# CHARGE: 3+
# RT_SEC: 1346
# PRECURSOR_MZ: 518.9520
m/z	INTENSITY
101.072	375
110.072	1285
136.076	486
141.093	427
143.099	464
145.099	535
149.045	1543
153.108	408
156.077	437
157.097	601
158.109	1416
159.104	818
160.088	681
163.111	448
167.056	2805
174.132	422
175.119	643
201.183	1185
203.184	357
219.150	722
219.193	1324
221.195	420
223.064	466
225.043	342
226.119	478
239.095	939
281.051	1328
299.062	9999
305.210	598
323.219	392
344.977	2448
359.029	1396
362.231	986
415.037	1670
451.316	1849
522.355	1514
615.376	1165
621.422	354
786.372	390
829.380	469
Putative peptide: FVQSNTQEVAK[iTRAQ8plex]
Certainty: favoured
Alternative assignments: none in contention
Precursor neutral mass: 1553.834 Da
Marked peaks:
- y1+, 451.316
- y2+, 522.355
- y3+, 621.422
- a2+, 219.150
- imm(Q), 101.072

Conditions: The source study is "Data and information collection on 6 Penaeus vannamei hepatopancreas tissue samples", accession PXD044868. The sample was sourced from Penaeus vannamei. Recorded for this sample: material: hepatopancreas; treatment: white spot syndrome virus infection; time: 12 h post infection. Protease for the digest: trypsin. Spectra were acquired on Q Exactive HF.